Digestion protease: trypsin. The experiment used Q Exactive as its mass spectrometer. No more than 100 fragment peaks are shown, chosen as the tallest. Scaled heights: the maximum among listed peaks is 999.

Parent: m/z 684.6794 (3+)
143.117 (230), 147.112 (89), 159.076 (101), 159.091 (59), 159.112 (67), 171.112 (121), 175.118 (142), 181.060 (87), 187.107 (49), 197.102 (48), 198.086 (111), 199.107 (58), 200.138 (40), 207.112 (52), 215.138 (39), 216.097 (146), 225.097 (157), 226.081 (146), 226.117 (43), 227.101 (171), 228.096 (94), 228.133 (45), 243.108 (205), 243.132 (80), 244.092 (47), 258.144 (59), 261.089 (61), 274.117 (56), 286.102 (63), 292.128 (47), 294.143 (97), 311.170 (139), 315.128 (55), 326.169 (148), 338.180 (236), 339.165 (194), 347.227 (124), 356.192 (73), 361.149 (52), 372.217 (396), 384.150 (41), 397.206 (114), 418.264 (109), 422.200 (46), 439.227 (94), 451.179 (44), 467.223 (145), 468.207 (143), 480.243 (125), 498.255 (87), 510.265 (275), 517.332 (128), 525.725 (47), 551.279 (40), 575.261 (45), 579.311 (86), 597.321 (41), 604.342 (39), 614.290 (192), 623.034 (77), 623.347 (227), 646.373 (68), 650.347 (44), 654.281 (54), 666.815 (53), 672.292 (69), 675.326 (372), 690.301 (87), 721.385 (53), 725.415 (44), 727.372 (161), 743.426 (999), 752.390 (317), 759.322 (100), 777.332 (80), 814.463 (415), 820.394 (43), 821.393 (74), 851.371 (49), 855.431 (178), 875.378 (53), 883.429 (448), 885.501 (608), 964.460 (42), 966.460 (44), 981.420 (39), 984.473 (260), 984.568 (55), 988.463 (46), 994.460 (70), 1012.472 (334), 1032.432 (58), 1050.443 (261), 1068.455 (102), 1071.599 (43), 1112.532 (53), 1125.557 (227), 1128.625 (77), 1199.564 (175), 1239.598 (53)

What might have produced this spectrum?
ASSSSGGGVSFGSVAAPEVATVK
Chance of being right: 99%

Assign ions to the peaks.
743.426  y7
885.501  y9
814.463  y8
372.217  y7++
1050.443  b13-H2O
326.169  internal PEV
517.332  y5
347.227  y3
397.206  internal APEV
418.264  y4
1068.455  b13
159.076  b2
759.322  b10-H2O
228.096  b3-H2O
147.112  y1
690.301  b9
498.255  internal PEVAT
777.332  b10
1128.625  y12
672.292  b9-H2O
646.373  y6
258.144  internal SVA
274.117  internal SFG-H2O
984.568  y10
315.128  b4-H2O
292.128  internal SFG
725.415  y7-H2O
1071.599  y11
597.321  internal PEVATV
981.420  b12

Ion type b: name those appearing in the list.
b2, b9, b10, b12 and b13.

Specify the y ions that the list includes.
y1, y3, y4, y5, y6, y7, y8, y9, y10, y11 and y12.

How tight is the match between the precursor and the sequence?
The calculated m/z is 684.6796, so the error is -0.4 ppm.

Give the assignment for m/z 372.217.
The peak at m/z 372.217 is the ion y7++, which here means the last 7 residues (PEVATVK), charge 2+.